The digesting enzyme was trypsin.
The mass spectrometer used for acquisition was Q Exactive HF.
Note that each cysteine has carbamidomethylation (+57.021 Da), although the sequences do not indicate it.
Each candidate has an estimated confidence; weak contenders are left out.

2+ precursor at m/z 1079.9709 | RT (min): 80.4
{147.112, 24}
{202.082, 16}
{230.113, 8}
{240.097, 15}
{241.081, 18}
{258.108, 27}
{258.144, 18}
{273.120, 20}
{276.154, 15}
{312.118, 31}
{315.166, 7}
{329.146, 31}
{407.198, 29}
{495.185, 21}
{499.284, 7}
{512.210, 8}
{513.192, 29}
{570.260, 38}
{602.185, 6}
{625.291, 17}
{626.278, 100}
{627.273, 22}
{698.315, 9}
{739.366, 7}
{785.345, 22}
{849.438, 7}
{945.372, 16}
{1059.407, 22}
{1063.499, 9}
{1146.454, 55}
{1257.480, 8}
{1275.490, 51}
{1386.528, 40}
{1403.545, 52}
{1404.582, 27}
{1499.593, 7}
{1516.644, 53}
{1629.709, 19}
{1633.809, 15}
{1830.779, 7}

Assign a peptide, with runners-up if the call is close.
QEASNLLQESNCSQYMEK [0.99]

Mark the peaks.
y1 147.112; y2 276.154; y3 407.198; y4 570.260; y5 698.315; y6 785.345; y7 945.372; y8 1059.407; y9 1146.454; y10 1275.490; y11 1403.545; y12 1516.644; y13 1629.709; y15 1830.779; b2 258.108; b3 329.146; y2-H2O 258.144; y10-H2O 1257.480; y11-NH3 1386.528; y12-NH3 1499.593; b2-H2O 240.097; b2-NH3 241.081; b3-NH3 312.118; b5-H2O 512.210; b5-NH3 513.192; b6-H2O 625.291; b6-NH3 626.278; b7-NH3 739.366; a2 230.113; internal-SN 202.082; internal-ASN 273.120; internal-SNL 315.166